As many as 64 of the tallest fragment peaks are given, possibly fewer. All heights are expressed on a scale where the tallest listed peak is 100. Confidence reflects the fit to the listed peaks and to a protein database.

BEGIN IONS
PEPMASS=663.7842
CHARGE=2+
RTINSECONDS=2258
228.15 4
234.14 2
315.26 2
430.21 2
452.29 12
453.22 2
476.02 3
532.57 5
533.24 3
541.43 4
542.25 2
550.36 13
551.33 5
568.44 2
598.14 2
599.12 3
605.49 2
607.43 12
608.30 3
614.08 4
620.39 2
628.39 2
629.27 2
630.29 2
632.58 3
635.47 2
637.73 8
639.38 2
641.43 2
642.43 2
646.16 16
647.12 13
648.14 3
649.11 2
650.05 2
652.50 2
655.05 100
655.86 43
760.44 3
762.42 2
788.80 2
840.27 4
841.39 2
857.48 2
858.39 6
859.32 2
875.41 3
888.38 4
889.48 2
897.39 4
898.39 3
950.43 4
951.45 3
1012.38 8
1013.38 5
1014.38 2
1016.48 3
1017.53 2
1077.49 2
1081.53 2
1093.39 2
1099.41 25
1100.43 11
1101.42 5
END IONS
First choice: INSN(deam)GC(cam)EVSMSK
Probability correct: 0.99
Mods: deamidation on N4 and carbamidomethylation on C6
Calculated monoisotopic mass: 1325.5592 Da
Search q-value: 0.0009
Neutral mass: 1325.554 Da
Ions assigned: 234.14 -> y2, 452.29 -> y4, 551.33 -> y5, 840.27 -> y7, 897.39 -> y8, 1012.38 -> y9, 1099.41 -> y10, 550.36 -> y10²⁺, 607.43 -> y11²⁺, 228.15 -> b2, 315.26 -> b3, 875.41 -> b8, 1093.39 -> b10, 533.24 -> y5-H2O, 1081.53 -> y10-H2O, 629.27 -> b6-H2O, 858.39 -> b8-NH3, 655.05 -> precursor-H2O²⁺, 453.22 -> y4 isotope, 841.39 -> y7 isotope, 859.32 -> b8-NH3 isotope, 1013.38 -> y9 isotope, 1100.43 -> y10 isotope

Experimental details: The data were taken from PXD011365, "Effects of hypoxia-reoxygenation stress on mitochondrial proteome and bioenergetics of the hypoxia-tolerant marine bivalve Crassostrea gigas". Sample origin: Magallana gigas. Sample conditions: material: gill mitochondria; extract: phosphoprotein-enriched mitochondrial proteins. Proteolysis was carried out with trypsin. Fragmentation was done with CID. The fragment scans are low resolution (about ±0.5 m/z).